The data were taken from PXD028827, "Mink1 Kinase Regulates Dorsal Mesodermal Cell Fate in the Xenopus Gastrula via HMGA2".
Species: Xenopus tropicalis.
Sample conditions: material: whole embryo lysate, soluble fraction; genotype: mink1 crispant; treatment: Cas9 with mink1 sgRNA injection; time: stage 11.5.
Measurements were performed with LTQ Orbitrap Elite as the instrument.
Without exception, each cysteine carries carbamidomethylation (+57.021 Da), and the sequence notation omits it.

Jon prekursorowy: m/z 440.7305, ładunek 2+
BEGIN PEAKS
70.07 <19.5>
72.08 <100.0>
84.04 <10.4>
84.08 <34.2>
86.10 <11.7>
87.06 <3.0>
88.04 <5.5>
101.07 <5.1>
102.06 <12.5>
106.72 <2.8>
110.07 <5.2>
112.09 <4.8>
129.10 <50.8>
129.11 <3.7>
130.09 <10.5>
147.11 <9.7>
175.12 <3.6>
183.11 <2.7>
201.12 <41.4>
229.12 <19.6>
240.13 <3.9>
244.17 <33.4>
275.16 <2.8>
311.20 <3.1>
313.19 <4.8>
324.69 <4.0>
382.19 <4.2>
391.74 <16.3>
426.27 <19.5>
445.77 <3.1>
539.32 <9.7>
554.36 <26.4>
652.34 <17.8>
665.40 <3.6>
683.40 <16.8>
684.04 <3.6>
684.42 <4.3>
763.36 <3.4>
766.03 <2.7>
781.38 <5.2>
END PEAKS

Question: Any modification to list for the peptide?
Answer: Yes, namely phosphorylation on S5.

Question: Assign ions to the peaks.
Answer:
ion	m/z
y1 +K	147.11
y2 +P	244.17
y5 +KIS(ph)	652.34
y6 +E	781.38
b2 +VE	229.12
y1-H2O	129.10
y1-NH3	130.09
y3-H3PO4	313.19
y4-H3PO4	426.27
y5-H3PO4	554.36
y6-H3PO4	683.40
y6-H2O++	382.19
b5-H3PO4	539.32
a2	201.12
parent-H3PO4++	391.74
immonium P	70.07
immonium V	72.08
immonium E-H2O	84.04
immonium K-NH3	84.08
immonium L/I	86.10
immonium E	102.06
y6-H3PO4 iso1	684.42

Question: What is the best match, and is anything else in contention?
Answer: VEKIS(ph)PK [almost certain, 99%]

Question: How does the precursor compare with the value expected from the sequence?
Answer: That is an error of -0.3 ppm, since the calculated m/z is 440.7306.

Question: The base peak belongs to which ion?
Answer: The peak at m/z 72.08 is immonium V: the immonium ion of valine.

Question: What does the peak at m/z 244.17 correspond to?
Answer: Peak m/z 244.17 -> y2: the last 2 residues (PK), charge 1+.